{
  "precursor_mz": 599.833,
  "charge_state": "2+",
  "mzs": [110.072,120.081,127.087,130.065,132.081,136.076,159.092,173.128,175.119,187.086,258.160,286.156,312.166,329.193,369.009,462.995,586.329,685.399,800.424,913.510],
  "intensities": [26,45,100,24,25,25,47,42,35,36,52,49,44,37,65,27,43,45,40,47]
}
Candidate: VWLDVGSIPGR (confidence 99%)
Molecular formula: C55H87N15O15 | Monoisotopic mass: 1197.6506 Da | Explained intensity: 52% | Backbone bonds with an ion: 6 of 10 | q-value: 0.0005 | Organism: Rattus norvegicus | Measured neutral mass: 1197.651 Da | Cleavage: one end was not made by the enzyme
Ions assigned:
| m/z | ion |
|---|---|
| 175.119 | y1 |
| 329.193 | y3 |
| 586.329 | y6 |
| 685.399 | y7 |
| 800.424 | y8 |
| 913.510 | y9 |
| 286.156 | b2 |
| 312.166 | y3-NH3 |
| 258.160 | a2 |
| 159.092 | imm(W) |

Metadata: The biological material was derived from Rattus norvegicus. Conditions of this sample: method: nanoLC-MS/MS, data-dependent acquisition, label-free. The peptides result from digestion with trypsin.